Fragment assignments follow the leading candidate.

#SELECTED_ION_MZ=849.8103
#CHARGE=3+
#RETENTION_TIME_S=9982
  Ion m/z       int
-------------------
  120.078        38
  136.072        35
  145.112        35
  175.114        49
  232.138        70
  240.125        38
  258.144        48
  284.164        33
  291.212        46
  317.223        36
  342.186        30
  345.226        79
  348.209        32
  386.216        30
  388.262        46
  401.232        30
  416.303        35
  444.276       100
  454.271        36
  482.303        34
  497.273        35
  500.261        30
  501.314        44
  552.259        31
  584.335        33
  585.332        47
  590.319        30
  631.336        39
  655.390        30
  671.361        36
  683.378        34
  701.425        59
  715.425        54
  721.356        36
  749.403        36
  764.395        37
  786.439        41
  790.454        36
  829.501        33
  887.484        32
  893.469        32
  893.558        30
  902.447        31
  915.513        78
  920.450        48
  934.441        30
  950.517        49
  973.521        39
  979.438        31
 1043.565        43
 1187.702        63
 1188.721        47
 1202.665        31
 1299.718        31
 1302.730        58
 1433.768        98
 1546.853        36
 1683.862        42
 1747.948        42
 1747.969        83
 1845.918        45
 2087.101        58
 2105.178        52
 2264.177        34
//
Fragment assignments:
y11	1433.768
b2	345.226
y8	915.513
b1	232.138
y9	1187.702
b6	701.425
y10	1302.730
y18-17	2087.101
y1	175.114
b4	501.314
y18-18(2+)	1043.565
y14	1747.948
y16(2+)	973.521
y12	1546.853
a2	317.223
b5-18	584.335
Match: [+144.1021]-SLVGTVVSNLMDK[+144.1021]SIVVNVER
Confidence in the match: confident, 99%
Could also be: none
Elemental formula: C105[13C]6H195N29[15N]2O34S
Error: -10.0 ppm
Cleavages seen: 12 of 20
Source protein: Small ribosomal subunit protein uS17 (rpsQ, B5ELY8)
Protein positions: 9-29
Species: Acidithiobacillus ferrooxidans
Precursor neutral mass: 2546.409 Da

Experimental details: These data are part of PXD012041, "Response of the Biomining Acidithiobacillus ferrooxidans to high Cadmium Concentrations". The biological material was derived from Acidithiobacillus ferrooxidans ATCC 53993. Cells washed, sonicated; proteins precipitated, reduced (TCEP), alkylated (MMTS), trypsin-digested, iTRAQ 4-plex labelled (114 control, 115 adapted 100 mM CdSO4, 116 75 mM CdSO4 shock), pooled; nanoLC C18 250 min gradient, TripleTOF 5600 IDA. Sample conditions: strain: ATCC 53993; material: cells; itraq mix: control (114), adapted to 100 mM CdSO4 (115), 60 min shock in 75 mM CdSO4 (116). Cleaved with trypsin. Measurements were performed with TripleTOF 5600 as the instrument.